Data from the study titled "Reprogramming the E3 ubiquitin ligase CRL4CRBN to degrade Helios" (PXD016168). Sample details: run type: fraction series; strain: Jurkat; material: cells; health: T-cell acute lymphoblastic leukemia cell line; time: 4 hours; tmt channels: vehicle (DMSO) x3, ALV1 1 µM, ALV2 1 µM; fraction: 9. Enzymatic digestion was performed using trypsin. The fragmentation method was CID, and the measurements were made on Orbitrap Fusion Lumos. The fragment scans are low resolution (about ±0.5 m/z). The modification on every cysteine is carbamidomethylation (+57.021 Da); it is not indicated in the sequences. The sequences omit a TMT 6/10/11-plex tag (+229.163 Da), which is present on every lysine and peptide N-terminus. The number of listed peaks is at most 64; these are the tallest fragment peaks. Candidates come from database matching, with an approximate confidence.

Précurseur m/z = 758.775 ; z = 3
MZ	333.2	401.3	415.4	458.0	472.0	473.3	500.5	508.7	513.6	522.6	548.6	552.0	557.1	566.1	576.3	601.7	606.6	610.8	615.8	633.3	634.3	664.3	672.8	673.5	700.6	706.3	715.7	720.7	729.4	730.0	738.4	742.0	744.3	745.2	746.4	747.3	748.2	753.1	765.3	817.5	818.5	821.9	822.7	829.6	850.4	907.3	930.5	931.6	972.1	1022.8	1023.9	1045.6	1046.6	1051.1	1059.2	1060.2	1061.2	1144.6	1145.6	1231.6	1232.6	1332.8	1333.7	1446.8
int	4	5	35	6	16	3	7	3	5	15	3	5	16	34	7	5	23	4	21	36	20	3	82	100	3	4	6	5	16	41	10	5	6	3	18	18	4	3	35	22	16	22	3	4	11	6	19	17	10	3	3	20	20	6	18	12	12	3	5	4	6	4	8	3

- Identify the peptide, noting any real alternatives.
  KIEITSVDLALGNETGR 99%

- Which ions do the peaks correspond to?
  333.2 = y3; 415.4 = b3++; 472.0 = b4++; 522.6 = b5++; 566.1 = b6++; 576.3 = y5; 633.3 = y6; 634.3 = y6 13C; 672.8 = b8++; 700.6 = b2; 729.4 = y7-NH3 or b9++; 746.4 = y7; 765.3 = b10++; 817.5 = y8; 821.9 = b11++; 829.6 = b3; 850.4 = b12++; 907.3 = b13++; 930.5 = y9; 1045.6 = y10; 1144.6 = y11; 1231.6 = y12; 1332.8 = y13

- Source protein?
  Trafficking protein particle complex subunit 11 (TRAPPC11, Q7Z392), residues 681 to 697.

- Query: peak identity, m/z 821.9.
  At m/z 821.9 the ion is b11++, which denotes the first 11 residues (KIEITSVDLAL), charge 2+.

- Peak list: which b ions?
  b2, b3, b4, b5, b6, b8, b10, b11, b12 and b13.

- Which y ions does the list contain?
  y3, y5, y6, y7, y8, y9, y10, y11, y12 and y13.